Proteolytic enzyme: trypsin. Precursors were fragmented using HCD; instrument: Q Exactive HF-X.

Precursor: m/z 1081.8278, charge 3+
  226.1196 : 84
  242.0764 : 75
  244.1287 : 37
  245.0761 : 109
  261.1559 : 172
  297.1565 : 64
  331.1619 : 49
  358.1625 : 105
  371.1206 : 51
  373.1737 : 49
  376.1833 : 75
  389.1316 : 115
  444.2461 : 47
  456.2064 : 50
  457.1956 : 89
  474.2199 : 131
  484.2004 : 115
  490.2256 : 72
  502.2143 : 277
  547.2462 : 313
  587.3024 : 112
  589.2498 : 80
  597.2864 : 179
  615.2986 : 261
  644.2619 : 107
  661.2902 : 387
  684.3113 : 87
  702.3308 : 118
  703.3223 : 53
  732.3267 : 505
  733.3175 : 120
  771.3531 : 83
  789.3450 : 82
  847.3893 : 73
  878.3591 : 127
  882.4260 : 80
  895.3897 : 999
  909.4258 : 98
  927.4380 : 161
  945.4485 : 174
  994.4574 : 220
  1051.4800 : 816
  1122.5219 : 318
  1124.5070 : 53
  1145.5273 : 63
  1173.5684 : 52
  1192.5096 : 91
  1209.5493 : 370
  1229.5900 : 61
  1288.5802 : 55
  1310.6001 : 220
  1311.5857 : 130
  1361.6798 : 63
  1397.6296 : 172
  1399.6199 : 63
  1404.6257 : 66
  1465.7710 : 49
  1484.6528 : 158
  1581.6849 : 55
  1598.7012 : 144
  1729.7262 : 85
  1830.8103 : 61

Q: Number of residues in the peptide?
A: 33 residues long.

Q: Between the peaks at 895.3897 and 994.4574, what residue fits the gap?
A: The difference is 99.0677, which corresponds to valine (V), residue mass 99.0684.

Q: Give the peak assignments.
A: y2 = 261.1559, y3 = 376.1833, y4 = 490.2256, y5 = 547.2462, y6 = 661.2902, y7 = 732.3267, y8 = 895.3897, y9 = 994.4574, y10 = 1051.4800, y11 = 1122.5219, y12 = 1209.5493, y13 = 1310.6001, y14 = 1397.6296, y15 = 1484.6528, y16 = 1598.7012, b4 = 389.1316, b5 = 502.2143, b6 = 615.2986, b7 = 702.3308, b10 = 945.4485, b13 = 1229.5900, y2-17 = 244.1287, y6-17 = 644.2619, y8-17 = 878.3591, y16-17 = 1581.6849, b3-18 = 242.0764, b4-18 = 371.1206, b5-18 = 484.2004, b6-18 = 597.2864, b8-18 = 771.3531, b10-18 = 927.4380, a5 = 474.2199, a6 = 587.3024, internal DE = 245.0761, internal SSGV = 331.1619, internal DEL = 358.1625

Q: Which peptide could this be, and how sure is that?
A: GSDELLSSGVINGPSTMNSSTSAGVYANGNDNK (confidence 99%)

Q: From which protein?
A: Polypyrimidine tract-binding protein 3 (Ptbp3, G3UXA6), residues 16 to 48.

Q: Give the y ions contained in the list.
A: y2, y3, y4, y5, y6, y7, y8, y9, y10, y11, y12, y13, y14, y15 and y16.